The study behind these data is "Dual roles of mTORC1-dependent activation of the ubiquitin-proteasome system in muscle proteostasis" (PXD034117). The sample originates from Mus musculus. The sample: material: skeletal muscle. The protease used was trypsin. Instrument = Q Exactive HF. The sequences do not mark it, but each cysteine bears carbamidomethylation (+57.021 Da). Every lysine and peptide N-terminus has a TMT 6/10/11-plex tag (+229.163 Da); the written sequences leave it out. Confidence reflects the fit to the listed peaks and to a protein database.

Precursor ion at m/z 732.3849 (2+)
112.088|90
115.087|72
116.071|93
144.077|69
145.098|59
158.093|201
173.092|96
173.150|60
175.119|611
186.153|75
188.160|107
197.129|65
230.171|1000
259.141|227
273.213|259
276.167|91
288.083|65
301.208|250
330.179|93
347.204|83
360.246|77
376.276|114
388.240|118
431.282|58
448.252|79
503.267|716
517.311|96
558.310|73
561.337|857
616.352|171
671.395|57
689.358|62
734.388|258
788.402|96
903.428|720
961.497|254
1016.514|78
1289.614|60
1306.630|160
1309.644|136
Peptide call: ASDLDGDLTATR (prob. 0.99)
Modified residues: only the fixed ones; Chemical formula: C57[13C]4H103N16[15N]O24; Theoretical neutral mass: 1462.7466 Da; Share of listed intensity explained: 80%; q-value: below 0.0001
Matched peaks: 230.171 tag ion; 561.337 y5; 903.428 b7; 503.267 b3; 175.119 y1; 273.213 a1; 961.497 y9; 301.208 b1; 259.141 y2-NH3; 158.093 y1-NH3; 616.352 b4; 388.240 b2; 788.402 b6; 173.092 int. TA; 330.179 y3-NH3; 276.167 y2; 112.088 immonium R-NH3; 347.204 y3; 448.252 y4; 1016.514 b8; 360.246 a2; 288.083 int. DGD; 145.098 int. TA-CO